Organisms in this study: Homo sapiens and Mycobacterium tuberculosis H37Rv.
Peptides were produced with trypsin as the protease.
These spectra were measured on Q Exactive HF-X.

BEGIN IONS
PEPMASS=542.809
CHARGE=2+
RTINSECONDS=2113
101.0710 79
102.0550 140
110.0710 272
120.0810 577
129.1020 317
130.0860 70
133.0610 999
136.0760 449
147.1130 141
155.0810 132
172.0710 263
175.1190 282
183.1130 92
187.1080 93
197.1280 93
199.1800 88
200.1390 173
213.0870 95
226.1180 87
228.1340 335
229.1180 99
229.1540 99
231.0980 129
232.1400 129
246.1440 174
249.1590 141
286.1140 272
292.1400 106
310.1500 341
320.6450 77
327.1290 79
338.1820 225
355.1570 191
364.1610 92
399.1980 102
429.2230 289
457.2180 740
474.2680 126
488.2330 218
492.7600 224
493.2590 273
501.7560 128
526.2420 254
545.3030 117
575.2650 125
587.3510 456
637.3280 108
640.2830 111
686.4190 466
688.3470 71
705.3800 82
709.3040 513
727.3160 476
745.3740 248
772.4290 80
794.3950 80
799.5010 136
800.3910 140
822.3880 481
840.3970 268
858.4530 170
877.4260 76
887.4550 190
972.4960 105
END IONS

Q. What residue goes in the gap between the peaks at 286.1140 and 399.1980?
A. The distance between the peaks is 113.0840, which fits the residue mass of leucine or isoleucine (L/I), 113.0841.

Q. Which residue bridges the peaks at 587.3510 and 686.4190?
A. A gap of 99.0680 fits valine (V), residue mass 99.0684.

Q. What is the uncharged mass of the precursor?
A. Taking the proton mass 1.00728 off the m/z and then multiplying by 2 gives 1083.603 Da.

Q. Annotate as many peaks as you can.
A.
102.0550 → immonium E
172.0710 → b2
175.1190 → y1
232.1400 → y2
286.1140 → b3
399.1980 → b4
474.2680 → y4
587.3510 → y5
686.4190 → y6
799.5010 → y7

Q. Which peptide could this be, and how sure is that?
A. NGNIVILEGR (0.99)

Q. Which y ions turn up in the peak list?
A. y1, y2, y4, y5, y6 and y7.